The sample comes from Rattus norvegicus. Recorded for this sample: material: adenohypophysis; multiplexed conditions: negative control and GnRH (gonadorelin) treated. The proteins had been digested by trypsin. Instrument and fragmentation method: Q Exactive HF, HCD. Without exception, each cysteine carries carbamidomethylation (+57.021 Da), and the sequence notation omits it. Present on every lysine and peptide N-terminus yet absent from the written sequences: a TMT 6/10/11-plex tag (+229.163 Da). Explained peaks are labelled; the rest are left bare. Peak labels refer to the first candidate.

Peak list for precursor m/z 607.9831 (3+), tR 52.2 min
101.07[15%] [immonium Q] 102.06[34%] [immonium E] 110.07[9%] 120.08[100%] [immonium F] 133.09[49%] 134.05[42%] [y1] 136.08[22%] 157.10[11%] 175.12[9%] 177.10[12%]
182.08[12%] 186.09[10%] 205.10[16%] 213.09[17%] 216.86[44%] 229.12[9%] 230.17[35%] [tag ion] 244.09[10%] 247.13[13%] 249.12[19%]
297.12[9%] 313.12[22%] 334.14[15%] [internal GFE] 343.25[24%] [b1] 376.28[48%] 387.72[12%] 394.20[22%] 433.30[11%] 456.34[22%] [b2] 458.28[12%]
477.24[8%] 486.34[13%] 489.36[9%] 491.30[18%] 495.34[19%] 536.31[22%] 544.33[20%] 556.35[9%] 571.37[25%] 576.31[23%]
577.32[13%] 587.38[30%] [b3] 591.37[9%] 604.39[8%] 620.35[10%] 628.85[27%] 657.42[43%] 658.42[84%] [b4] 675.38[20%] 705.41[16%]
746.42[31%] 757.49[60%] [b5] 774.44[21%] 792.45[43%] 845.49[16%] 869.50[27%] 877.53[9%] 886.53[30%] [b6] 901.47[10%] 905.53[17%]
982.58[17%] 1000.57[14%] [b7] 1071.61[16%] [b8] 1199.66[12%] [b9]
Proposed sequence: LLMAVENAQGFEGVD
Confidence in the match: confident
PTMs: only the fixed ones
Formula: C77[13C]4H129N18[15N]O26S
Share of listed intensity explained: 37%
Bonds covered: 10 of 14
Protein: HECT-type E3 ubiquitin transferase (Nedd4l, A0A0G2JUY1)
Measured neutral mass: 1820.927 Da
Order not shown by the fragments: G10-V14